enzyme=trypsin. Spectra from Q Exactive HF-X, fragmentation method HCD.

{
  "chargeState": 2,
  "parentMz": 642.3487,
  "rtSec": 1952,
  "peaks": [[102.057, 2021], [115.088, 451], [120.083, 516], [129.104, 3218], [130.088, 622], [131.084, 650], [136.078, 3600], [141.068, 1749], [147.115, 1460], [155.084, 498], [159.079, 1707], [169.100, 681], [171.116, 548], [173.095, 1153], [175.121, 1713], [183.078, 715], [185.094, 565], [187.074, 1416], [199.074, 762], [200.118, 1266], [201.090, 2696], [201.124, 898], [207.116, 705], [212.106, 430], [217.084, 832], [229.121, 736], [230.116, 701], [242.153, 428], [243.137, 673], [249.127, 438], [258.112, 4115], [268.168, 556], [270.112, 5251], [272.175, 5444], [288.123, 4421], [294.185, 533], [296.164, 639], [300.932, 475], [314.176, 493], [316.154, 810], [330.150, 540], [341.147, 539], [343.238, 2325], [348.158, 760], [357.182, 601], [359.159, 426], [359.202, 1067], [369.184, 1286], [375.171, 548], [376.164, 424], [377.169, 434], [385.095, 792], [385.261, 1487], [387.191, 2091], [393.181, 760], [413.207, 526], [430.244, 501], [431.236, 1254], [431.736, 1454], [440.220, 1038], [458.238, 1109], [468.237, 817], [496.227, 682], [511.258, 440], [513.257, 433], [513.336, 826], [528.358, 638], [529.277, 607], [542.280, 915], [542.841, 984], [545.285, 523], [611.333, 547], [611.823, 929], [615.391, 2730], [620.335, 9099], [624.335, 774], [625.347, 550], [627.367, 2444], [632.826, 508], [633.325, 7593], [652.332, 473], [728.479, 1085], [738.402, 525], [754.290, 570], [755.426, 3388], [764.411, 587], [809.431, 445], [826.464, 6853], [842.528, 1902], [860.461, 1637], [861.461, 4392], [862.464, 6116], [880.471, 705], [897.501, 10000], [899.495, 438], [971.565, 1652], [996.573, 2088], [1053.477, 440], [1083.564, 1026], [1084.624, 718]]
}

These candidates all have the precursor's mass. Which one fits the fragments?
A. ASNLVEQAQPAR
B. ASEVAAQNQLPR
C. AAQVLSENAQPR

The answer is B.

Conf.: confident
Peak labels: [(175.121, "y1"), (272.175, "y2"), (385.261, "y3"), (627.367, "y5"), (755.426, "y6"), (826.464, "y7"), (897.501, "y8"), (996.573, "y9"), (159.079, "b2"), (288.123, "b3"), (387.191, "b4"), (738.402, "y6-NH3"), (809.431, "y7-NH3"), (880.471, "y8-NH3"), (141.068, "b2-H2O"), (270.112, "b3-H2O"), (369.184, "b4-H2O"), (440.220, "b5-H2O"), (511.258, "b6-H2O"), (131.084, "a2"), (242.153, "internal VAA"), (316.154, "internal SEV"), (102.057, "imm. E")]